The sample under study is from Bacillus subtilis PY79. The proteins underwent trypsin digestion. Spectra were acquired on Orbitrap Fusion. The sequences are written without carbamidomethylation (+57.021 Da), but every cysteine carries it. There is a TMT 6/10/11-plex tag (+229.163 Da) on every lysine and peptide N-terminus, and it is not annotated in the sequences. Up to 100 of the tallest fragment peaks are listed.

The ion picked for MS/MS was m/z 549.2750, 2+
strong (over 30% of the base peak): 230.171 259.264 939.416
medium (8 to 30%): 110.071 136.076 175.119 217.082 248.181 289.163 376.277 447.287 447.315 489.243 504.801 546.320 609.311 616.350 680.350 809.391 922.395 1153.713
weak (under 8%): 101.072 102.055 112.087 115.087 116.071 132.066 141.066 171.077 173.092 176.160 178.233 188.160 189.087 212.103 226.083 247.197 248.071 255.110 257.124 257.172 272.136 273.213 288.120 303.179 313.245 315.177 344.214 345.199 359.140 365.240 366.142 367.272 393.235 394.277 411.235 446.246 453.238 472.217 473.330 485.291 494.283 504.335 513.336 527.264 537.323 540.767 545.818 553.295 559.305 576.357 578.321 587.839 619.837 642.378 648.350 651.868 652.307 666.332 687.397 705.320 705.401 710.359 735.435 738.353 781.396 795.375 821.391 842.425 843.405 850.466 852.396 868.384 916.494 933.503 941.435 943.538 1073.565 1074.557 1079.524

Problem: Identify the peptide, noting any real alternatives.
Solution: {"YTDAENR": 0.99}

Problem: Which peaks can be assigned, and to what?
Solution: 102.06 Imm-E, 112.09 Imm-R-NH3, 136.08 Imm-Y, 175.12 y1, 230.17 cleaved tag, 272.14 y2-NH3, 289.16 y2, 365.24 a1, 393.24 b1, 472.22 y4-NH3, 489.24 y4, 494.28 b2, 540.77 parent-NH3^2, 609.31 b3, 680.35 b4, 705.32 y6, 781.40 a5, 809.39 b5

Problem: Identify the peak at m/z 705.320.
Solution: The peak at m/z 705.320 comes from y6, that is, the last 6 residues (TDAENR), charge 1+.

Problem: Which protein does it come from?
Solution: Cortical fragment-lytic enzyme (sleL, P37531), residues 370 to 376 (shared; other genes: 1).

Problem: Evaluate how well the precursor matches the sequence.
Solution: Taking 549.2749 as the calculated m/z, the error equals +0.2 ppm.